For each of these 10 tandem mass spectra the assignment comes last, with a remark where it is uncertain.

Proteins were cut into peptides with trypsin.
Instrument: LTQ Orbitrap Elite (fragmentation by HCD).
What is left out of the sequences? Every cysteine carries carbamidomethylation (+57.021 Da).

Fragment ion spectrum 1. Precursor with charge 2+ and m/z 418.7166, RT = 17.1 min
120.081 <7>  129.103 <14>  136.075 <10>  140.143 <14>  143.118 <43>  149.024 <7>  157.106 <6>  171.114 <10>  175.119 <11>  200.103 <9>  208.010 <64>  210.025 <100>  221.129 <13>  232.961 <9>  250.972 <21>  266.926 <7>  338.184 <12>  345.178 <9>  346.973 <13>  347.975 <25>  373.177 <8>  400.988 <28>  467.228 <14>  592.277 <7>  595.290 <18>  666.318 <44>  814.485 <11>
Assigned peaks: [(175.12, "y1"), (338.18, "y2"), (467.23, "y3"), (595.29, "y4"), (666.32, "y5"), (171.11, "b2"), (143.12, "a2"), (136.08, "immonium Y")]
Call: GLAQEYR
Estimated probability: 99%
Not ruled out: none close

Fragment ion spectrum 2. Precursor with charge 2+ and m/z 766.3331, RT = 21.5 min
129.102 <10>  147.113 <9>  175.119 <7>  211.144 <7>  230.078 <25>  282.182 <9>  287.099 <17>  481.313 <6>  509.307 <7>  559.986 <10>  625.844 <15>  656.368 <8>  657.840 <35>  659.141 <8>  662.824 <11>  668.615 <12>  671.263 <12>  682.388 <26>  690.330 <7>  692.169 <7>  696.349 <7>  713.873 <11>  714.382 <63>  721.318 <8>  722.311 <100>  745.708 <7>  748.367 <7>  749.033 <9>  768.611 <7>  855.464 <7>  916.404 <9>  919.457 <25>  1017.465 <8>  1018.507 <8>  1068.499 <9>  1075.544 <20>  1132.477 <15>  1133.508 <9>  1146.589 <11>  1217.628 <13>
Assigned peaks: [(147.11, "y1"), (916.40, "y8"), (1017.47, "y9"), (1132.48, "y10"), (230.08, "b2"), (287.10, "b3"), (129.10, "y1-H2O")]
Call: NDGLDTSSM[Oxidation]DAYVK
Estimated probability: 90%
Not ruled out: none close

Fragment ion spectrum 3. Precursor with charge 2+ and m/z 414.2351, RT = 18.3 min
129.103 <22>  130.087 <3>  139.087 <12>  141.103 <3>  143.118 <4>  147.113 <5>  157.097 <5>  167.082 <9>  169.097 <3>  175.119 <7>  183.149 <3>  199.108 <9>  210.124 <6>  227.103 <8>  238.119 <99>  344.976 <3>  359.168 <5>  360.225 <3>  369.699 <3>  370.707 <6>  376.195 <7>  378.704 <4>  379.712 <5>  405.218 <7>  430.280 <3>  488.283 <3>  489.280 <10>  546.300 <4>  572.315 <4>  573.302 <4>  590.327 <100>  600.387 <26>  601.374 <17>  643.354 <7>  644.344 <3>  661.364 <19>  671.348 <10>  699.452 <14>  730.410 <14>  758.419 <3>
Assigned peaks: [(147.11, "y1"), (129.10, "y1-H2O"), (130.09, "y1-NH3"), (210.12, "b3-H2O"), (143.12, "a2")]
Call: AVGQEPVK
Estimated probability: 60%
Not ruled out: none close

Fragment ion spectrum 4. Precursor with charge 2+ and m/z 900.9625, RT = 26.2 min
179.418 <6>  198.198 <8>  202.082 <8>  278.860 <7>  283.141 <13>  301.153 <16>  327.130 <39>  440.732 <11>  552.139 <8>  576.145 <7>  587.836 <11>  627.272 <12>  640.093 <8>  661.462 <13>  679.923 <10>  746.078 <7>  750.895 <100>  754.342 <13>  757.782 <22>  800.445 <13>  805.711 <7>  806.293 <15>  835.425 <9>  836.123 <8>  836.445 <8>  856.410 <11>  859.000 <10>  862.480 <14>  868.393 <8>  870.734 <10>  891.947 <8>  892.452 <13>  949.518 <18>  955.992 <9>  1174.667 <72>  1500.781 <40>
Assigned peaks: [(862.48, "y8"), (949.52, "y9"), (1174.67, "y11"), (587.84, "y11^2"), (1500.78, "y14"), (750.90, "y14^2"), (202.08, "b2"), (301.15, "b3"), (627.27, "b6"), (835.43, "y16-NH3^2"), (283.14, "b3-H2O"), (892.45, "precursor-NH3^2"), (327.13, "int. PND")]
Call: NSVPNDPKSPFVTSGVR
Estimated probability: 90%
Not ruled out: none close

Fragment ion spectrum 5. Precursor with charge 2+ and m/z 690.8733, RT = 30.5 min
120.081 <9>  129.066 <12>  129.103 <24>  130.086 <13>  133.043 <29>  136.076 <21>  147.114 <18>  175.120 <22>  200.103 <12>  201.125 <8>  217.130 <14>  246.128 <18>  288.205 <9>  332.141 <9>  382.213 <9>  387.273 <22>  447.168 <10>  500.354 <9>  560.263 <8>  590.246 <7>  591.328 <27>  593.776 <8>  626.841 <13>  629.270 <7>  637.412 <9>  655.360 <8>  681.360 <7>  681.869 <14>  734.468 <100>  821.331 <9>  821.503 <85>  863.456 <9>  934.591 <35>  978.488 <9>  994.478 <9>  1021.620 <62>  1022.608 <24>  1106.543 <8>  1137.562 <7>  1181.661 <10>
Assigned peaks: [(175.12, "y1"), (288.21, "y2"), (387.27, "y3"), (500.35, "y4"), (637.41, "y5"), (734.47, "y6"), (821.50, "y7"), (934.59, "y8"), (1021.62, "y9"), (1181.66, "y10"), (591.33, "y10^2"), (626.84, "y11^2"), (655.36, "y12^2"), (129.07, "b2"), (200.10, "b3"), (447.17, "b5"), (994.48, "b10"), (629.27, "b7-H2O"), (681.87, "precursor-H2O^2"), (201.13, "int. SL"), (133.04, "immonium C(cam)")]
Call: AGACSLSPHIVLR
Estimated probability: 99%
Not ruled out: none close

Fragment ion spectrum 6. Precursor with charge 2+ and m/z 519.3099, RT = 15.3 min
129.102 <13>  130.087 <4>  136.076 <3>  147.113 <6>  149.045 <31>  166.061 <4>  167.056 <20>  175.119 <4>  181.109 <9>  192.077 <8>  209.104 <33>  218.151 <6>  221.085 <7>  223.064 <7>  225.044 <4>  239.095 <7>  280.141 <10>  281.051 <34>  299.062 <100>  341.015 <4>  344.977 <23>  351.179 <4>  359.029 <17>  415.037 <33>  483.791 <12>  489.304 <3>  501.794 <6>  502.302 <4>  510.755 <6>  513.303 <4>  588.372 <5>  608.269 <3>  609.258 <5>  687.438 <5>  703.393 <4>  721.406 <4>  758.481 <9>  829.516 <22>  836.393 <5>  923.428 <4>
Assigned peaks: [(147.11, "y1"), (218.15, "y2"), (588.37, "y6"), (829.52, "y8"), (483.79, "y9^2"), (209.10, "b2"), (129.10, "y1-H2O"), (130.09, "y1-NH3"), (181.11, "a2")]
Call: AHLQLSGLAK
Estimated probability: 99%
Not ruled out: none close

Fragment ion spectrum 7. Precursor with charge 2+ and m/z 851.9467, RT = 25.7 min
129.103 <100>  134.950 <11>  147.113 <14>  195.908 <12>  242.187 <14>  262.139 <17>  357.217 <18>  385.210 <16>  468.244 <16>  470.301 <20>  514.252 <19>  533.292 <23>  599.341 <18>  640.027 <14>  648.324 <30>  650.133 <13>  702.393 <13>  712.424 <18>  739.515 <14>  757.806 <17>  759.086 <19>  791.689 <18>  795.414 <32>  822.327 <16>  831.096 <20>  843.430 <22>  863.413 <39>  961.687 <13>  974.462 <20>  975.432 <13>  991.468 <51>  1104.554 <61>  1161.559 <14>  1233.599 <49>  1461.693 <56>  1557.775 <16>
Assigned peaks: [(147.11, "y1"), (262.14, "y2"), (533.29, "y5"), (648.32, "y6"), (863.41, "y8"), (991.47, "y9"), (1104.55, "y10"), (1233.60, "y11"), (1461.69, "y13"), (795.41, "y14^2"), (242.19, "b2"), (357.22, "b3"), (470.30, "b4"), (599.34, "b5"), (712.42, "b6"), (129.10, "y1-H2O"), (843.43, "precursor-NH3^2")]
Call: LKDLEIQSQDGTLDK
Estimated probability: 99%
Not ruled out: none close

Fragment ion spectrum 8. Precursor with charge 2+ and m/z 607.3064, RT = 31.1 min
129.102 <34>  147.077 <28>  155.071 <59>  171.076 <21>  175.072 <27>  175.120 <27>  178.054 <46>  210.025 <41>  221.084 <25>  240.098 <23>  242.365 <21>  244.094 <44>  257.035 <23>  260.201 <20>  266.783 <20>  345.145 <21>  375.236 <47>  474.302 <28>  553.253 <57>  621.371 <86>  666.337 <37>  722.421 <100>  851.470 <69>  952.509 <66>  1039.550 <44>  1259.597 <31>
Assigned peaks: [(175.12, "y1"), (375.24, "y3"), (474.30, "y4"), (621.37, "y5"), (722.42, "y6"), (851.47, "y7"), (952.51, "y8"), (1039.55, "y9"), (175.07, "b2"), (244.09, "b3-H2O"), (345.15, "b4-H2O"), (147.08, "a2")]
Call: SSSTETFVSIR
Estimated probability: 99%
Not ruled out: none close

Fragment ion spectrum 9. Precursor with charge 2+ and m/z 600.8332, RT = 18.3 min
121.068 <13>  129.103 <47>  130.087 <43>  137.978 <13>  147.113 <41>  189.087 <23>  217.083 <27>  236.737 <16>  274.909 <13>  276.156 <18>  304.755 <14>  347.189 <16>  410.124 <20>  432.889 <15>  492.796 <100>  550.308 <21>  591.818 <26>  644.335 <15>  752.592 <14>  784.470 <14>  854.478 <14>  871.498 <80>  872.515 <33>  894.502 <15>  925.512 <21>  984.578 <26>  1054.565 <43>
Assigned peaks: [(147.11, "y1"), (276.16, "y2"), (347.19, "y3"), (784.47, "y7"), (871.50, "y8"), (984.58, "y9"), (492.80, "y9^2"), (550.31, "y10^2"), (217.08, "b2"), (644.34, "b6"), (854.48, "b8"), (925.51, "b9"), (1054.57, "b10"), (129.10, "y1-H2O"), (130.09, "y1-NH3"), (189.09, "a2"), (591.82, "precursor-H2O^2")]
Call: TDISARPLAEK
Estimated probability: 99%
Not ruled out: none close

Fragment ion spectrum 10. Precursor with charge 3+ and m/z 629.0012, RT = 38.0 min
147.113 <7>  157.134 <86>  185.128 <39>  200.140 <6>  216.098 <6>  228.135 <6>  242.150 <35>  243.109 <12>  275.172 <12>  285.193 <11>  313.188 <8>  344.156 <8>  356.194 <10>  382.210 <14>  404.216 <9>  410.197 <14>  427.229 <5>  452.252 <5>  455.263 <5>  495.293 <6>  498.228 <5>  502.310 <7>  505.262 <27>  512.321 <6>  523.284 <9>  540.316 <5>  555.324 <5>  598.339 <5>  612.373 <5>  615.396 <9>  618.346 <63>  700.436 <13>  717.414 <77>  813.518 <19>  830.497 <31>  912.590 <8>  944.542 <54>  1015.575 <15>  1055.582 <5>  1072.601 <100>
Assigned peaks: [(147.11, "y1"), (502.31, "y5"), (615.40, "y6"), (598.34, "y11-H2O^2")]
Call: THFATGGELDQLLAAGRK
Estimated probability: 60%
Not ruled out: none close